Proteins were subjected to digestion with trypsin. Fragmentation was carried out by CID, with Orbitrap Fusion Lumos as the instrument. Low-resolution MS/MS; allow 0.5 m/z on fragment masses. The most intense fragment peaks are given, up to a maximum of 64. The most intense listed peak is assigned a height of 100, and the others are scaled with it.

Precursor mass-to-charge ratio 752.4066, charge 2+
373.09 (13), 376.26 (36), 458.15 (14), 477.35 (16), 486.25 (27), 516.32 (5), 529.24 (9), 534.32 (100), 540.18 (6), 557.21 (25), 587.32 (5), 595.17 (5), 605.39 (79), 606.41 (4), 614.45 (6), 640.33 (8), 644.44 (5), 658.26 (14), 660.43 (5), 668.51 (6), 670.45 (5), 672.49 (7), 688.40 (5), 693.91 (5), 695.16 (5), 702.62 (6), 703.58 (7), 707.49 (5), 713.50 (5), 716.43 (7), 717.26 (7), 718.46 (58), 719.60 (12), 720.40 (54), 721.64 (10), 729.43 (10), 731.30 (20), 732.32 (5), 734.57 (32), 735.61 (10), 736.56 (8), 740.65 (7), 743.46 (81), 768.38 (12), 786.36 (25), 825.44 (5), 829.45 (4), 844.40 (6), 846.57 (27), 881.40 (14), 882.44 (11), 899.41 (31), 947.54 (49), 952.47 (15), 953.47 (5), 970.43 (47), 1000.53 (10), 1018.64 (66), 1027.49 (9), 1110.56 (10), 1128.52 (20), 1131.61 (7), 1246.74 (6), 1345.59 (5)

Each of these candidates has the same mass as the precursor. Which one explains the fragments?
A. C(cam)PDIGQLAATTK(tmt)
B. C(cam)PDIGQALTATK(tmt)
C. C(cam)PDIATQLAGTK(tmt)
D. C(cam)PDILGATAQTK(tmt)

Choice C (C(cam)PDIATQLAGTK(tmt)). Matched b and y ion counts: 11 for A, 10 for B, 20 for C and 12 for D.

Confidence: 99%
Fragment ions: 534.32 = y3+, 743.46 = precursor-H2O++, 605.39 = y4+, 1018.64 = y8+, 718.46 = y5+, 947.54 = y7+, 970.43 = b9+, 376.26 = y1+, 899.41 = b8+, 846.57 = y6+, 486.25 = b4+, 557.21 = b5+, 786.36 = b7+, 1128.52 = b11+, 477.35 = y2+, 952.47 = b9-H2O+, 458.15 = a4+, 881.40 = b8-H2O+, 658.26 = b6+, 373.09 = b3+, 719.60 = y5+ isotope, 768.38 = b7-H2O+, 1000.53 = y8-H2O+, 1110.56 = b11-H2O+, 529.24 = a5+, 1027.49 = b10+, 640.33 = b6-H2O+, 672.49 = y11++, 1131.61 = y9+, 540.18 = b5-NH3+, 1246.74 = y10+, 587.32 = y4-H2O+, 516.32 = y3-H2O+, 829.45 = y6-NH3+, 606.41 = y4+ isotope